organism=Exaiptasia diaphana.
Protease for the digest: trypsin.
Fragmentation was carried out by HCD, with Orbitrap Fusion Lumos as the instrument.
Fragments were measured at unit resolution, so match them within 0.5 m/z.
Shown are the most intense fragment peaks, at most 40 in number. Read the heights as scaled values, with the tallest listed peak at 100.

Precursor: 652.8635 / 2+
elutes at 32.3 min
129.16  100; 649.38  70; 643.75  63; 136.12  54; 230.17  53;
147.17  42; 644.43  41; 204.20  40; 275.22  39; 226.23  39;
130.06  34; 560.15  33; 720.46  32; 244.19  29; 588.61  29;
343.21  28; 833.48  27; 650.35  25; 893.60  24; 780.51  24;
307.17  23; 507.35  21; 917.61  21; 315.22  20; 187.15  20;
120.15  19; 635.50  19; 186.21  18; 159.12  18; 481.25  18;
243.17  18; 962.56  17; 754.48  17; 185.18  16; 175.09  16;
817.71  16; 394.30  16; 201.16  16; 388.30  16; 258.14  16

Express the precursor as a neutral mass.
1303.712 Da, i.e. (m/z − 1.00728) × 2.

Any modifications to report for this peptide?
None to report.

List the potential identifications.
EGPKLTQYLAGK (prob. 0.99)

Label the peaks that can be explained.
129.16 -> y1-H2O, 136.12 -> Imm-Y, 147.17 -> y1, 159.12 -> a2, 186.21 -> y2-H2O, 187.15 -> b2, 204.20 -> y2, 258.14 -> y3-NH3, 275.22 -> y3, 388.30 -> y4, 394.30 -> b4-H2O, 507.35 -> b5-H2O, 560.15 -> y10^2, 588.61 -> y11^2, 643.75 -> p-H2O^2, 754.48 -> b7, 780.51 -> y7, 893.60 -> y8, 917.61 -> b8

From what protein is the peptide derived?
Sodium/potassium-transporting ATPase subunit beta (A0A913XFG6), residues 77 to 88.

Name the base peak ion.
At m/z 129.16 the ion is y1-H2O, which denotes the last residue (K), charge 1+ after loss of water.

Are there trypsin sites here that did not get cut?
1 missed, following K4.